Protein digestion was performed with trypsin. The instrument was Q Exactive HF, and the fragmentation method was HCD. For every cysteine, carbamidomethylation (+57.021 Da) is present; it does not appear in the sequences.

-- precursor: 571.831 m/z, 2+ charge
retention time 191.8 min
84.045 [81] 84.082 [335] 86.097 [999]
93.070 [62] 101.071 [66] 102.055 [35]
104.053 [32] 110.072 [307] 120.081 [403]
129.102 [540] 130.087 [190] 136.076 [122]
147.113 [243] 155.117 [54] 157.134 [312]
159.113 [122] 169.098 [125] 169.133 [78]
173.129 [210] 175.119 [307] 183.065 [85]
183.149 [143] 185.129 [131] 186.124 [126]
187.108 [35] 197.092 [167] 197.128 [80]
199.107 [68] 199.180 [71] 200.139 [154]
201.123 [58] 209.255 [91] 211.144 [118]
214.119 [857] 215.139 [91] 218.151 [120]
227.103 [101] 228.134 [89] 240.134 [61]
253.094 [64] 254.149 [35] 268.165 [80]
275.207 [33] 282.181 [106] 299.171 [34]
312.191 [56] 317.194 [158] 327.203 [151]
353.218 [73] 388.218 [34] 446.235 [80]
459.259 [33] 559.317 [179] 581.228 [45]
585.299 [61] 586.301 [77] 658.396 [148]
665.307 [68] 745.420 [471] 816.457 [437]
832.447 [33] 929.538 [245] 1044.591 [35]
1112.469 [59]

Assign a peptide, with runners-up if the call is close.
VNLASVLEAAR
Match confidence: very high

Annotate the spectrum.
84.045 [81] [E-H2O immonium] 84.082 [335] [?] 86.097 [999] [L/I immonium]
93.070 [62] [?] 101.071 [66] [?] 102.055 [35] [E immonium]
104.053 [32] [?] 110.072 [307] [?] 120.081 [403] [?]
129.102 [540] [?] 130.087 [190] [?] 136.076 [122] [?]
147.113 [243] [?] 155.117 [54] [?] 157.134 [312] [LA-CO internal]
159.113 [122] [SV-CO internal] 169.098 [125] [SV-H2O internal] 169.133 [78] [?]
173.129 [210] [?] 175.119 [307] [y1] 183.065 [85] [?]
183.149 [143] [?] 185.129 [131] [LA internal] 186.124 [126] [a2]
187.108 [35] [SV internal] 197.092 [167] [b2-NH3] 197.128 [80] [?]
199.107 [68] [?] 199.180 [71] [?] 200.139 [154] [NL-CO internal]
201.123 [58] [?] 209.255 [91] [?] 211.144 [118] [?]
214.119 [857] [b2] 215.139 [91] [?] 218.151 [120] [?]
227.103 [101] [?] 228.134 [89] [NL internal] 240.134 [61] [?]
253.094 [64] [?] 254.149 [35] [?] 268.165 [80] [?]
275.207 [33] [?] 282.181 [106] [?] 299.171 [34] [NLA internal]
312.191 [56] [?] 317.194 [158] [y3] 327.203 [151] [b3]
353.218 [73] [?] 388.218 [34] [?] 446.235 [80] [y4]
459.259 [33] [?] 559.317 [179] [y5] 581.228 [45] [?]
585.299 [61] [?] 586.301 [77] [?] 658.396 [148] [y6]
665.307 [68] [?] 745.420 [471] [y7] 816.457 [437] [y8]
832.447 [33] [?] 929.538 [245] [y9] 1044.591 [35] [?]
1112.469 [59] [?]

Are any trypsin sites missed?
Count: 0.